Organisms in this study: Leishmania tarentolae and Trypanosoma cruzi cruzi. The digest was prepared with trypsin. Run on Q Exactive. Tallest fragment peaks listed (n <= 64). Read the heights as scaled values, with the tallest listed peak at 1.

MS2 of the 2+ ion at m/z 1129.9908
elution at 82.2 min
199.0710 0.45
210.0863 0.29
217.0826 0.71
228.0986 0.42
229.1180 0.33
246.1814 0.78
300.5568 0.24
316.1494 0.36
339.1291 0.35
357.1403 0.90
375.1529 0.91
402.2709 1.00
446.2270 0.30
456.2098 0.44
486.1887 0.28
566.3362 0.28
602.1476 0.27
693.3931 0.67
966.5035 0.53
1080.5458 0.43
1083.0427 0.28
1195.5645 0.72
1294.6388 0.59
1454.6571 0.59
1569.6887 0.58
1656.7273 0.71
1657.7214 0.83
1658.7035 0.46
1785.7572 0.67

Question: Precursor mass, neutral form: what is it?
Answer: The neutral mass is 2257.967 Da, from (m/z − 1.00728) × 2.

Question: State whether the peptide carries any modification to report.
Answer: Affirmative: deamidation on N8 and carbamidomethylation on C9.

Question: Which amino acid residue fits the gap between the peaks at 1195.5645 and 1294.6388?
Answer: The gap comes to 99.0743. The residue that fits is valine (V), residue mass 99.0684.

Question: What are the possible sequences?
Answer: GTSEVESN[Deamidated]C[Carbamidomethyl]VDDSNAGAYGVVK (prob. 99%)

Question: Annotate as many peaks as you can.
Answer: {"internal SE-H2O": 199.0710, "internal SE": 217.0826, "b3-H2O": 228.0986, "internal EV": 229.1180, "y2": 246.1814, "internal SEV": 316.1494, "b4-H2O": 357.1403, "b4": 375.1529, "y4": 402.2709, "b5-H2O": 456.2098, "y7": 693.3931, "y11": 1080.5458, "y12": 1195.5645, "y13": 1294.6388, "y14": 1454.6571, "y15": 1569.6887, "y16": 1656.7273, "y16+i": 1657.7214, "y17": 1785.7572}

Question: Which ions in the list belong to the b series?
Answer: b4.